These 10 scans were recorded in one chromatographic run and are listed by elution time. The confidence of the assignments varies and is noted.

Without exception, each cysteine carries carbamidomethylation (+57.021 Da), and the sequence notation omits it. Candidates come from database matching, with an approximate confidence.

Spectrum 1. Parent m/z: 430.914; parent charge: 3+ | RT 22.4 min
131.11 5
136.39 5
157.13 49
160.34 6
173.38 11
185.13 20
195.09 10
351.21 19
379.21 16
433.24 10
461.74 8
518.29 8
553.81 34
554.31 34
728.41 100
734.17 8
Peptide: AIALGHPIGASGAR [probable]; or AIALGHPLGASGAR [outside chance]
Leucine and isoleucine cannot be told apart here.
Peak identities (first sequence):
ion	m/z
a2	157.13
b2	185.13
GH internal	195.09
ALGH internal	379.21
y9^2	433.24
y10^2	461.74
y11^2	518.29
y12^2	553.81
y12^2 isotope	554.31
y8	728.41

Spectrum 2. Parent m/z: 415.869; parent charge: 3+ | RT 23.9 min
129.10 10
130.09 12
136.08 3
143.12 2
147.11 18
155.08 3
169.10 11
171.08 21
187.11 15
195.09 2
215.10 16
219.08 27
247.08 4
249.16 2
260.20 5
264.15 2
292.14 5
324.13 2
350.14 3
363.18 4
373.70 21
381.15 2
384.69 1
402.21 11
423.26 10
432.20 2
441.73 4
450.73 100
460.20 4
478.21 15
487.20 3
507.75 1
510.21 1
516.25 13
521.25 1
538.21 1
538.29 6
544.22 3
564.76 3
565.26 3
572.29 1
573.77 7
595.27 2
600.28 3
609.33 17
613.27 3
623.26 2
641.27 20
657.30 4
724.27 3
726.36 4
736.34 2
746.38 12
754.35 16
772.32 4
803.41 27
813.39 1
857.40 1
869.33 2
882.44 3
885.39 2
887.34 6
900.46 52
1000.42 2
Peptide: VDMPGHADYIK [secure]
Peak identities:
ion	m/z
y1-H2O	129.10
y1-NH3	130.09
Imm-Y	136.08
y1	147.11
PG internal	155.08
a2	187.11
GH internal	195.09
b2	215.10
DM-CO internal	219.08
DM internal	247.08
y2	260.20
PGH internal	292.14
HAD internal	324.13
ADY internal	350.14
PGHA internal	363.18
y6^2	373.70
GHAD internal	381.15
y7^2	402.21
y3	423.26
y8-H2O^2	441.73
y8^2	450.73
PGHAD internal	478.21
HADY internal	487.20
y9^2	516.25
y4	538.29
y10-H2O^2	564.76
y10-H2O^2 isotope	565.26
y10^2	573.77
y5	609.33
PGHADY internal	641.27
y6	746.38
y7	803.41
y8-H2O	882.44
y8	900.46

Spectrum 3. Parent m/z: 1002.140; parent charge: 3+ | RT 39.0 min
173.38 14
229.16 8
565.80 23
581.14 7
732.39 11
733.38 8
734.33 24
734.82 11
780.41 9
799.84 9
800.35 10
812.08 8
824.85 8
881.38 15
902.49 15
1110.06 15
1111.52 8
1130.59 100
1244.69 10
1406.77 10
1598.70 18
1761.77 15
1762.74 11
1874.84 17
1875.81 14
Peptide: FTDQ[Deamidated]SRPDYINEMYIPMGLTAENVAK [outside chance]; or FTDQSRPDYIN[Deamidated]EMYIPMGLTAENVAK [outside chance]
Positional isomers that this scan does not fully resolve.
Peak identities (first sequence):
ion	m/z
y11^2	565.80
y7	732.39
b12^2	734.33
b13^2	799.84
b13^2 isotope	800.35
b14^2	881.38
y9	902.49
y11	1130.59
b13	1598.70
b14	1761.77
b15	1874.84

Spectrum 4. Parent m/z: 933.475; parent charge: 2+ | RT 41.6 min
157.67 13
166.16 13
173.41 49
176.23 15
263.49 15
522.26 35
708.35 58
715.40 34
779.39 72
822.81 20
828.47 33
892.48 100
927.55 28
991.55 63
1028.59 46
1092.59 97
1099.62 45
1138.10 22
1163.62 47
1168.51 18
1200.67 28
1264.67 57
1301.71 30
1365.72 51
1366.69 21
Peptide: VAGDGTTTATVLAWTM[Oxidation]VR [probable]
Peak identities:
ion	m/z
y4	522.26
y5	708.35
y6	779.39
y7-CH4SO	828.47
y7	892.48
y8-CH4SO	927.55
y8	991.55
y9-CH4SO	1028.59
y9	1092.59
y10-CH4SO	1099.62
y10	1163.62
y11-CH4SO	1200.67
y11	1264.67
y12	1365.72

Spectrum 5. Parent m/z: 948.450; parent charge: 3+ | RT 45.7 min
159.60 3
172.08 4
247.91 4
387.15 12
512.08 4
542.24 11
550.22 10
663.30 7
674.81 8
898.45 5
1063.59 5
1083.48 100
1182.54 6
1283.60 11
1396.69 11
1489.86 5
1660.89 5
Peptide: DAEAYLGDTVNQAVITVPAYFDDAQ[Deamidated]R [favoured]
Peak identities:
ion	m/z
b4	387.15
y9^2	542.24
b5	550.22
b6	663.30
y9	1083.48
y10	1182.54
y11	1283.60
y12	1396.69

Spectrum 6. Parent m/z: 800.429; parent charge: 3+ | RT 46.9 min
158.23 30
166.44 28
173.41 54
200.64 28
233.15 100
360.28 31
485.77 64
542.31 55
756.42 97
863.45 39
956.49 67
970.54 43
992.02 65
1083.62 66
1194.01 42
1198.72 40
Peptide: VM[Oxidation]QSGKPLLIIAEDVDGEALATL [probable]; or VMQSGKP[Oxidation]LLIIAEDVDGEALATL [outside chance]
Positional isomers that this scan does not fully resolve.
Peak identities (first sequence):
ion	m/z
y2	233.15
b9^2	485.77
b10^2	542.31
b14^2	756.42
b16^2	863.45
b18^2	956.49
b9	970.54
b19^2	992.02
b10	1083.62

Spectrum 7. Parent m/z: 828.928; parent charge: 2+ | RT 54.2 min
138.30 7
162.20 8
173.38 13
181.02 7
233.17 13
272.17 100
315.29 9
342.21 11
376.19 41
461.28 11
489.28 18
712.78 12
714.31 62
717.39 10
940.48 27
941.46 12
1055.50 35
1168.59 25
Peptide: FLDLLN[Deamidated]LLPDDDPR [probable]
Peak identities:
ion	m/z
a2	233.17
y2	272.17
LDL internal	342.21
b3	376.19
a4	461.28
b4	489.28
y6	714.31
b6	717.39
y8	940.48
y9	1055.50
y10	1168.59

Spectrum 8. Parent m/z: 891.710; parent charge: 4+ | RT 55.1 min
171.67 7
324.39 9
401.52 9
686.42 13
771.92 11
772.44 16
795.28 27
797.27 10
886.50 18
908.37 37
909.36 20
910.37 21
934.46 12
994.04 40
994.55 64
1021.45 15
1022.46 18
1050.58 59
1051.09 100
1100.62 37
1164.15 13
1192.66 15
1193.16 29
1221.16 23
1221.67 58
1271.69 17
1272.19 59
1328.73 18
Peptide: AMM[Oxidation]QDMAILTGGQVISEEVGLKLENTTLDLLGR picked at isotope +1 [outside chance]; or AMMQDM[Oxidation]AILTGGQVISEEVGLKLENTTLDLLGR picked at isotope +1 [outside chance]; or AM[Oxidation]MQDMAILTGGQVISEEVGLKLENTTLDLLGR picked at isotope +1 [outside chance]
Positional isomers that this scan does not fully resolve.
Peak identities (first sequence):
ion	m/z
y6	686.42
b7	795.28
b8	908.37
y18^2	994.04
y18^2 isotope	994.55
b9	1021.45
b9 isotope	1022.46
y19^2	1050.58
y19^2 isotope	1051.09
y21^2	1164.15
y22^2	1192.66
y22^2 isotope	1193.16
y23^2	1221.16
y23^2 isotope	1221.67
y24^2	1271.69
y24^2 isotope	1272.19

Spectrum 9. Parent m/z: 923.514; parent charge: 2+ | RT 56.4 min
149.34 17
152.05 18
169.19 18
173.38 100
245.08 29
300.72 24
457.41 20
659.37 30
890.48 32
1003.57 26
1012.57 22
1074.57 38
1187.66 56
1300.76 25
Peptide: YKELQDIIAILGLDEL [probable]
Peak identities:
ion	m/z
y6	659.37
b7	890.48
b8	1003.57
b9	1074.57
b10	1187.66
b11	1300.76

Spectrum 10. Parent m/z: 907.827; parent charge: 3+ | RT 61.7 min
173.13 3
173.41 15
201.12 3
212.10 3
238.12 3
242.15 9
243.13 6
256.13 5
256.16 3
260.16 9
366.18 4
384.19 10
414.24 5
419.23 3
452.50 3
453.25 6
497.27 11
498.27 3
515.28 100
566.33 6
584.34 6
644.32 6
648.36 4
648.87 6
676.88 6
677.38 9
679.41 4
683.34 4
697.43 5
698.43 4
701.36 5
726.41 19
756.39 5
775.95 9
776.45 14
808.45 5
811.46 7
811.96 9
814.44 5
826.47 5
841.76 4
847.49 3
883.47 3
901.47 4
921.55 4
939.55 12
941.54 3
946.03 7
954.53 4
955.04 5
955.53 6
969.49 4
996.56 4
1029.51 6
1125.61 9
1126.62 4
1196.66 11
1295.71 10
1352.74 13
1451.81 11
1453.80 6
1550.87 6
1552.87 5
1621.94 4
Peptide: SLGGVGLIELGEAVGVVAAQSIGEPGTQL [secure]
Peak identities:
ion	m/z
a2	173.13
b2	201.12
PGT-H2O internal	238.12
y2-H2O	242.15
y2-NH3	243.13
PGT internal	256.13
VGV internal	256.16
y2	260.16
PGTQ internal	384.19
b5	414.24
b6-H2O	453.25
y5-H2O	497.27
y5	515.28
b7-H2O	566.33
b7	584.34
y6	644.32
b8-H2O	679.41
y7-H2O	683.34
b8	697.43
y7	701.36
b9-H2O	808.45
y8	814.44
b9	826.47
y9-H2O	883.47
y9	901.47
b10-H2O	921.55
b10	939.55
b11	996.56
y10	1029.51
b12	1125.61
b13	1196.66
b14	1295.71
b15	1352.74
b16	1451.81
b17	1550.87
b18	1621.94

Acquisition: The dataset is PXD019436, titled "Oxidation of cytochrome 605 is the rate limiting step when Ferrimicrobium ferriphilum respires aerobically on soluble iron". The sample is from Ferrimicrobium acidiphilum DSM 19497. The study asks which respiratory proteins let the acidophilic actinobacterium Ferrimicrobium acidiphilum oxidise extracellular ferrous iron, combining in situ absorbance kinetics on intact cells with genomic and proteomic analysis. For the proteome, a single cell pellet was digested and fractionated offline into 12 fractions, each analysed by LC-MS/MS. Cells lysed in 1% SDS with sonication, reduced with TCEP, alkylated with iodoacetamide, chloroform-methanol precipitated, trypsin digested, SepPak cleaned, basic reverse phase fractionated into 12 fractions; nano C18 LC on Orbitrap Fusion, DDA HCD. The sample: strain: DSM 19497; material: cells. Proteins were cut into peptides with trypsin. MS/MS on Orbitrap Fusion, fragmentation by HCD.